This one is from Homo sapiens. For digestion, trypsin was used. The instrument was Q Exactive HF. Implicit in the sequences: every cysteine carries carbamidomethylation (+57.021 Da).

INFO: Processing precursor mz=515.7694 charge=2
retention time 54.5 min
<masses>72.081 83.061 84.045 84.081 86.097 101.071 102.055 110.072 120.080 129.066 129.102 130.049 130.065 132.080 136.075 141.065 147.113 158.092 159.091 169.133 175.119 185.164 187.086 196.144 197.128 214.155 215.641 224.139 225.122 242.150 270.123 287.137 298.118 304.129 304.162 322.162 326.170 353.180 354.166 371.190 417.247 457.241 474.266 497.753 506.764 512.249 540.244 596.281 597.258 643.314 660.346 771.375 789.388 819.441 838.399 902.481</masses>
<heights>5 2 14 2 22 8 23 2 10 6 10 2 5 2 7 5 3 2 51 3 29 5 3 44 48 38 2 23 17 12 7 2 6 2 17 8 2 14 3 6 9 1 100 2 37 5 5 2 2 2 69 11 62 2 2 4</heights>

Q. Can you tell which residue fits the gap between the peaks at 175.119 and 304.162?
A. Taking the difference yields 129.043, in agreement with glutamate (E), residue mass 129.043.

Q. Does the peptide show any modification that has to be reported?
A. None to report.

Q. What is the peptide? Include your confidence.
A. QLEWGLER
Confidence in the match: 99%
Not ruled out: none

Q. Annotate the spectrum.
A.
| m/z | ion |
|---|---|
| 84.045 | immonium E-H2O |
| 86.097 | immonium L/I |
| 101.071 | a1 |
| 102.055 | immonium E |
| 158.092 | y1-NH3 |
| 159.091 | immonium W |
| 175.119 | y1 |
| 214.155 | a2 |
| 224.139 | b2-H2O |
| 225.122 | b2-NH3 |
| 242.150 | b2 |
| 287.137 | y2-NH3 |
| 304.162 | y2 |
| 322.162 | y5-NH3++ |
| 353.180 | b3-H2O |
| 354.166 | b3-NH3 |
| 371.190 | b3 |
| 417.247 | y3 |
| 457.241 | y4-NH3 |
| 474.266 | y4 |
| 506.764 | parent-H2O++ |
| 540.244 | b4-NH3 |
| 596.281 | b5-H2O |
| 643.314 | y5-NH3 |
| 660.346 | y5 |
| 771.375 | y6-H2O |
| 789.388 | y6 |

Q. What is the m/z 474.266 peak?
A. m/z 474.266 = y4; the last 4 residues (GLER), charge 1+.

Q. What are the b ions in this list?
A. b2 and b3.